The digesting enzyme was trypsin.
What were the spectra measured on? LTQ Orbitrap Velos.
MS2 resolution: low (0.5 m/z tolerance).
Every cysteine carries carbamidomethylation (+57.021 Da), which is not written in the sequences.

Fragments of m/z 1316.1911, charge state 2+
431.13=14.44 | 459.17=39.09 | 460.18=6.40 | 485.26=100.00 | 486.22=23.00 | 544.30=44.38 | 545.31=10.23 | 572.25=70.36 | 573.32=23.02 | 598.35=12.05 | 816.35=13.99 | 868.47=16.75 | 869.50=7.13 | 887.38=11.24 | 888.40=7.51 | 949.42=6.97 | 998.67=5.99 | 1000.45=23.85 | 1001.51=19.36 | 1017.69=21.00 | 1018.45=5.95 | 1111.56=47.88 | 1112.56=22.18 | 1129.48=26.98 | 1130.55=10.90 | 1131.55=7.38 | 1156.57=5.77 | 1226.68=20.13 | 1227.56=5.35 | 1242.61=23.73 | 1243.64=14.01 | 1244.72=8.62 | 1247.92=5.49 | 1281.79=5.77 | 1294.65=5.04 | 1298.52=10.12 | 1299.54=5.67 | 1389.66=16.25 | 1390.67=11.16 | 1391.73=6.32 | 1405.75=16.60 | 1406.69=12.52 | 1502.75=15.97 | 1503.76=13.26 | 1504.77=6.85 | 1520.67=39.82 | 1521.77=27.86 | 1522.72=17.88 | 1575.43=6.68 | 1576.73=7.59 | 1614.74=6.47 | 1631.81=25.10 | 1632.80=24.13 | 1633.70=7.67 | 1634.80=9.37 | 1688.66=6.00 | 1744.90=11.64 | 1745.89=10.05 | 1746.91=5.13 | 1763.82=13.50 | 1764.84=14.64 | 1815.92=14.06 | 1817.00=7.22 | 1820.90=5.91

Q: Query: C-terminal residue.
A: Lysine [K].

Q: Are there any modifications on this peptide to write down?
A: Yes - cyclisation to pyroglutamate on the N-terminus.

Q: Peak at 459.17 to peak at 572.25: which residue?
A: Peak-to-peak difference 113.08; matches leucine or isoleucine (L/I), residue mass 113.08.

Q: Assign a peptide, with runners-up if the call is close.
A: [Gln->pyro-Glu]-QPLHIPFAIELYDNEGNVIPLQK - firm, 99%

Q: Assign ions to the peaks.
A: 431.13 [a4]; 459.17 [b4]; 460.18 [b4 iso1]; 485.26 [y4]; 486.22 [y4 iso1]; 544.30 [a5]; 572.25 [b5]; 573.32 [b5 iso1]; 598.35 [y5]; 816.35 [b7]; 868.47 [y8]; 887.38 [b8]; 888.40 [b8 iso1]; 1000.45 [b9]; 1001.51 [b9 iso1]; 1017.69 [b18^2]; 1111.56 [y10]; 1129.48 [b10]; 1130.55 [b10 iso1]; 1226.68 [y11]; 1227.56 [y11 iso1]; 1242.61 [b11]; 1243.64 [b11 iso1]; 1389.66 [y12]; 1390.67 [y12 iso1]; 1405.75 [b12]; 1406.69 [b12 iso1]; 1502.75 [y13]; 1503.76 [y13 iso1]; 1520.67 [b13]; 1521.77 [b13 iso1]; 1614.74 [y14-17]; 1631.81 [y14]; 1632.80 [y14 iso1]; 1634.80 [b14]; 1744.90 [y15]; 1745.89 [y15 iso1]; 1763.82 [b15]; 1764.84 [b15 iso1]; 1815.92 [y16]; 1817.00 [y16 iso1]; 1820.90 [b16]

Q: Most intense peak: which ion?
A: The ion observed at m/z 485.26 is y4. It represents the last 4 residues (PLQK), charge 1+.